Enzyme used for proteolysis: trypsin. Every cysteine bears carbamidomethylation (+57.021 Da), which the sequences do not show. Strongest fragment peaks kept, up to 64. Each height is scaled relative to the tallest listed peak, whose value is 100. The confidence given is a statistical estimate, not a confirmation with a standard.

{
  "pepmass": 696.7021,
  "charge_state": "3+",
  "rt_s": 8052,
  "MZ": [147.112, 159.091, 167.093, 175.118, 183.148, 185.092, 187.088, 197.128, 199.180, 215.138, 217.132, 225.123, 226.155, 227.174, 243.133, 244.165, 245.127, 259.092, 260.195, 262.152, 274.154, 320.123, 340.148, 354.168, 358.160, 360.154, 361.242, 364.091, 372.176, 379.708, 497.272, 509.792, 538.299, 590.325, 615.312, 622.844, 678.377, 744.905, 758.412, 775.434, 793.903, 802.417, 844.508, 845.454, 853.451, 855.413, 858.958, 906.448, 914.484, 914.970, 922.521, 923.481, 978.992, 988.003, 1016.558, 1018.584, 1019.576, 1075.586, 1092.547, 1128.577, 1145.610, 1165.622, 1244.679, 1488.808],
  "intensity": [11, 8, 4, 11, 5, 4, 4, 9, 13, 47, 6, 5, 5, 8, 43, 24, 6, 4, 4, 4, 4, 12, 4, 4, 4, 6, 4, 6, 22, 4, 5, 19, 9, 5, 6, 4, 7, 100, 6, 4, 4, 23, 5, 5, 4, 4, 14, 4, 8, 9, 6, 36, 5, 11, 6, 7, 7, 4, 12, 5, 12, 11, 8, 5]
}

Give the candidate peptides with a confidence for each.
LEELDPFVEQIREETLK
ID confidence: secure, 99%

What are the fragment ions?
147.112 y1 | 260.195 y2 | 361.242 y3 | 775.434 y6 | 1016.558 y8 | 1145.610 y9 | 1244.679 y10 | 622.844 y10^2+ | 1488.808 y12 | 744.905 y12^2+ | 802.417 y13^2+ | 858.958 y14^2+ | 923.481 y15^2+ | 988.003 y16^2+ | 243.133 b2 | 372.176 b3 | 758.412 y6-NH3 | 379.708 y6-NH3^2+ | 1128.577 y9-NH3 | 793.903 y13-NH3^2+ | 914.484 y15-H2O^2+ | 978.992 y16-H2O^2+ | 225.123 b2-H2O | 354.168 b3-H2O | 855.413 b14-H2O^2+ | 906.448 b15-NH3^2+ | 215.138 a2 | 217.132 internal PF-CO | 245.127 internal PF | 259.092 internal EE | 340.148 internal ELD-H2O | 358.160 internal ELD | 360.154 internal DPF

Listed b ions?
b2 and b3.

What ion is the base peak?
You are looking at y12^2+ at m/z 744.905, which corresponds to the last 12 residues (PFVEQIREETLK), charge 2+.

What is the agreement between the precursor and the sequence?
Calculated m/z 696.7002 implies an error of +2.8 ppm.

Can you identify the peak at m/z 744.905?
For m/z 744.905, the assignment is y12^2+: the last 12 residues (PFVEQIREETLK), charge 2+.